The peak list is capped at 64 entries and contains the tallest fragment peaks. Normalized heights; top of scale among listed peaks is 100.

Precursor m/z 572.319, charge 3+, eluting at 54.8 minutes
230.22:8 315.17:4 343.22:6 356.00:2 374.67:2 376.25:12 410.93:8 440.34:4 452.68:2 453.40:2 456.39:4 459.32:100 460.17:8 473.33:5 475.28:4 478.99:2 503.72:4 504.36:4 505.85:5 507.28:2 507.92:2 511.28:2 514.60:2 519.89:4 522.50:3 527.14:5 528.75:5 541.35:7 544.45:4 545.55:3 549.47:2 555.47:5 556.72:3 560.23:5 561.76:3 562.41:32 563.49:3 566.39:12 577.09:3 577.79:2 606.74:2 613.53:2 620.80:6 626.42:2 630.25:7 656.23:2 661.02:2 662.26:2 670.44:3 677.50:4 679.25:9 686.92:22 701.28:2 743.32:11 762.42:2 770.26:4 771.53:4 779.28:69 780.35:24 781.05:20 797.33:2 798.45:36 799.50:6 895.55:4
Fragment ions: 376.25 = y1+; 475.28 = y2+; 562.41 = y3+; 677.50 = y4+; 895.55 = y6+; 686.92 = y11++; 343.22 = b1+; 456.39 = b2+; 555.47 = b3+; 626.42 = b4+; 566.39 = parent-H2O+++; 563.49 = y3+ iso1
Best candidate: [+229.1629]-ILVAGDSMDSVK[+229.1629], carrying a sodium ion in place of a proton (+21.982 Da) at an undetermined site [probable, 90%]
Precursor neutral mass: 1713.935 Da

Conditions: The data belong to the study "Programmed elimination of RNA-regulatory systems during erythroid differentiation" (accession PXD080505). The study covers Homo sapiens and Mus musculus. Sorted reticulocytes lysed in urea, reduced/alkylated, chloroform-methanol precipitated, Trypsin/LysC digested, TMT labeled, pooled, basic pH reversed-phase fractionated (12 fractions), nanoLC on Accucore C18, Orbitrap Lumos/Ascend with FAIMS in SPS-MS3 mode. Experimental condition: material: sorted blood reticulocytes; method: TMT multiplexed, SPS-MS3 with FAIMS; fraction: BPRP fraction 10. Cleavage enzyme: trypsin. The data were collected using CID fragmentation. Fragments were measured at unit resolution, so match them within 0.5 m/z.